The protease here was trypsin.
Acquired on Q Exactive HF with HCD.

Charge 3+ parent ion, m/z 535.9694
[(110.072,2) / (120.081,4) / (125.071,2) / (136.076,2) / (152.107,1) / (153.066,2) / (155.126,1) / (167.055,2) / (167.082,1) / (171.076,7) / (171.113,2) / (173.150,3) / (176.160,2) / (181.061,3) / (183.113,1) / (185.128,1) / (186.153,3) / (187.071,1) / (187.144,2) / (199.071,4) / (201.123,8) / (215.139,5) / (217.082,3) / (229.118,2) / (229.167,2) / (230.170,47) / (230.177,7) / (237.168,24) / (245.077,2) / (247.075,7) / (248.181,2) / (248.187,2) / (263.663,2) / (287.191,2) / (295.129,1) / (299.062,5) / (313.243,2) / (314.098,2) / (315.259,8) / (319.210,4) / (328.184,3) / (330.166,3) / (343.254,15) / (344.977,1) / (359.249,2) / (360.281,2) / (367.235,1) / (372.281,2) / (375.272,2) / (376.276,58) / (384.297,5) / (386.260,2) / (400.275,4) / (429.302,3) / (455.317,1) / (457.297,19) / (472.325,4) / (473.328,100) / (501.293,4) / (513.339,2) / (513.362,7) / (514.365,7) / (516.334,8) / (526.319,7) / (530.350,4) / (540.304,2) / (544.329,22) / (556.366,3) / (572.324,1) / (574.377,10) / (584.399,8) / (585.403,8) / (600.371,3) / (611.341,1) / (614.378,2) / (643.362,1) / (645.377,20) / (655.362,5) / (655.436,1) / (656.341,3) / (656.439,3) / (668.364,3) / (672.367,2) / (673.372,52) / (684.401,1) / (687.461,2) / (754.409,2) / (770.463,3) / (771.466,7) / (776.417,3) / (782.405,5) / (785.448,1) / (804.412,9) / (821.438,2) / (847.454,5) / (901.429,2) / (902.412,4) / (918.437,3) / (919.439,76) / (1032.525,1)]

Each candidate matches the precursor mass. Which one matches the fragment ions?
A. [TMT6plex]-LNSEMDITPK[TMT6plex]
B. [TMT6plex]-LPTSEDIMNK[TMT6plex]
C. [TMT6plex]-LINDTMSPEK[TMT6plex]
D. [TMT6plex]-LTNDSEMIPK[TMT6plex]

A = [TMT6plex]-LNSEMDITPK[TMT6plex].

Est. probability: 0.99
Peak labels:
mz,ion
376.276,y1
473.328,y2
237.168,y2^2
574.377,y3
687.461,y4
343.254,b1
457.297,b2
544.329,b3
673.372,b4
804.412,b5
919.439,b6
1032.525,b7
359.249,y1-NH3
455.317,y2-H2O
556.366,y3-H2O
526.319,b3-H2O
655.362,b4-H2O
656.341,b4-NH3
901.429,b6-H2O
902.412,b6-NH3
315.259,a1
429.302,a2
516.334,a3
645.377,a4
776.417,a5
187.144,internal-IT-CO
199.071,internal-SE-H2O
201.123,internal-DI-CO
215.139,internal-IT
217.082,internal-SE
229.118,internal-DI
247.075,internal-MD
330.166,internal-DIT
230.170,whole tag